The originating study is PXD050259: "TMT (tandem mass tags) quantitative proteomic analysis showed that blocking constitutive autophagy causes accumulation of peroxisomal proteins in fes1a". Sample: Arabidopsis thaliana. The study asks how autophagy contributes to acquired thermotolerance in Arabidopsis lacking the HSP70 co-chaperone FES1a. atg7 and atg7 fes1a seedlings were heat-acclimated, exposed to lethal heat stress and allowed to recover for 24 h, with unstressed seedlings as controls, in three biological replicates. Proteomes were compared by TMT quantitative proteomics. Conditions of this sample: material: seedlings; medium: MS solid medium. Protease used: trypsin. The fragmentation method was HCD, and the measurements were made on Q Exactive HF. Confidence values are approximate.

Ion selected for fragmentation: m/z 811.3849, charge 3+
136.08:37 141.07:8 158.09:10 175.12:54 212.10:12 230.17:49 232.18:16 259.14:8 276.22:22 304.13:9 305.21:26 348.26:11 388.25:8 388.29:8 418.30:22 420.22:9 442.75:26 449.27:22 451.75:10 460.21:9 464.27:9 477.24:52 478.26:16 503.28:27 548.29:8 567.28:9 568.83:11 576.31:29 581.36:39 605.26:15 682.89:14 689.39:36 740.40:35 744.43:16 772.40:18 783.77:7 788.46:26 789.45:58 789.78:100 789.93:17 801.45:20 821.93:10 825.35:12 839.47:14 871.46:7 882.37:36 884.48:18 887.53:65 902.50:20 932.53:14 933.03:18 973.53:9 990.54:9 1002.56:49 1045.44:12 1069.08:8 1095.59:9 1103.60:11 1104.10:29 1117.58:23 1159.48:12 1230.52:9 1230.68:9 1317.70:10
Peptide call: [TMTpro]-IYYGTAASAANYGGYGGNSDR
ID confidence: 99%
Competing matches: nothing close
Mass error: -1.5 ppm
Bond coverage: 13 of 20
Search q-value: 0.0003
Peaks accounted for: immonium Y at 136.08, y(1)-NH3 at 158.09, y(1) at 175.12, intact tag at 305.21, b(1) at 418.30, b(2) at 581.36, y(6) at 605.26, b(3) at 744.43, b(4) at 801.45, y(8) at 825.35, y(9) at 882.37, b(5)-H2O at 884.48, b(5) at 902.50, b(6) at 973.53, y(10) at 1045.44, y(11) at 1159.48, y(12) at 1230.52
Likely co-fragmented peptide: [TMTpro]-M[Oxidation]DK[TMTpro]NSIDDVVLVGGSTR, charge 3, m/z 810.78; its peaks: y(4) at 420.22, y(5) at 477.24, b(2) at 567.28, y(6) at 576.31, y(7) at 689.39, y(8) at 788.46, y(9) at 887.53, y(10) at 1002.56, y(11) at 1117.58, y(12) at 1230.68, y(13) at 1317.70